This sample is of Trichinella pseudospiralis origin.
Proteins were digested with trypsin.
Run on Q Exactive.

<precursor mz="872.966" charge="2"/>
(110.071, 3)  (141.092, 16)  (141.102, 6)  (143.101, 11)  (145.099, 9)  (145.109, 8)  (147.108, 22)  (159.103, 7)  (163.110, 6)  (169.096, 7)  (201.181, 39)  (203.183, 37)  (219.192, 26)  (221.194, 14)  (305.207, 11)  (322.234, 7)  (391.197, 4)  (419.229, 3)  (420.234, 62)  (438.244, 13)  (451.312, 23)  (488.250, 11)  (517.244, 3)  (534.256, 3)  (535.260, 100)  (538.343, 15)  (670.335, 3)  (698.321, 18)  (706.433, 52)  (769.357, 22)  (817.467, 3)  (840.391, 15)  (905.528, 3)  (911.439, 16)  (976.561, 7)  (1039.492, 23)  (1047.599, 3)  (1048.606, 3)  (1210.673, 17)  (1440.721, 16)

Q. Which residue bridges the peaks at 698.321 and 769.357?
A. Taking the difference yields 71.036, in agreement with alanine (A), residue mass 71.037.

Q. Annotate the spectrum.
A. y1 = 451.312 | y2 = 538.343 | y4 = 706.433 | y6 = 905.528 | y7 = 976.561 | y8 = 1047.599 | b1 = 420.234 | b2 = 535.260 | b3 = 698.321 | b4 = 769.357 | b5 = 840.391 | b6 = 911.439 | b7 = 1039.492 | y5-NH3 = 817.467 | b2-H2O = 517.244 | a3 = 670.335 | internal-PA-CO = 141.102 | internal-PA = 169.096 | tag ion = 305.207 | y8 M+1 = 1048.606

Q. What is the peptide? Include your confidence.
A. {"[+304.2054]-N[+0.9840]N[+0.9840]YAAAQPASK[+304.2054]": "near certain, 99%"}